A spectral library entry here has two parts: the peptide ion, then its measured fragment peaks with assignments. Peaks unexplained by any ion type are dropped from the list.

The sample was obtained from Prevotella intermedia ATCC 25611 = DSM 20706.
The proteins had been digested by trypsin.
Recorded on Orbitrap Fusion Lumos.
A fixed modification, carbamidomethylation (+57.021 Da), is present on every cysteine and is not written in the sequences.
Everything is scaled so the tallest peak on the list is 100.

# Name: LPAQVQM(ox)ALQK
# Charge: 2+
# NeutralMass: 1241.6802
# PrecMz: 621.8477
# MZ | Abundance % | ion
86.096 | 22.13 | L/I immonium
101.070 | 9.05 | Q immonium
129.102 | 22.05 | y1-18
130.086 | 8.72 | y1-17
141.102 | 7.90 | int PA-28
147.112 | 31.40 | y1
169.097 | 20.15 | int PA
183.149 | 24.38 | a2
200.102 | 6.50 | int AQ
211.143 | 26.61 | b2
257.161 | 8.34 | y2-18
258.144 | 15.32 | y2-17
275.171 | 14.73 | y2
282.181 | 12.18 | b3
297.155 | 34.40 | int PAQ
388.254 | 9.53 | y3
396.223 | 10.14 | int PAQV
410.239 | 14.65 | b4
459.292 | 10.55 | y4
481.314 | 5.73 | a5
509.309 | 6.76 | b5
524.281 | 5.23 | int PAQVQ
533.305 | 27.88 | y10-64^2
542.329 | 4.39 | y5-64
556.792 | 18.97 | y10-17^2
565.304 | 100.00 | y10^2
589.847 | 28.54 | parent-64^2
606.327 | 14.73 | y5
637.366 | 5.68 | b6
670.386 | 9.49 | y6-64
717.359 | 10.69 | y6-17
734.385 | 31.05 | y6
769.455 | 14.34 | y7-64
833.453 | 41.26 | y7
838.411 | 4.54 | b8-17
855.437 | 21.35 | b8
897.513 | 13.98 | y8-64
944.487 | 11.84 | y8-17
961.511 | 26.73 | y8
968.546 | 25.93 | y9-64
1015.528 | 4.33 | y9-17
1032.548 | 42.87 | y9
1065.599 | 5.96 | y10-64
1129.595 | 4.77 | y10
//
P(correct): 99%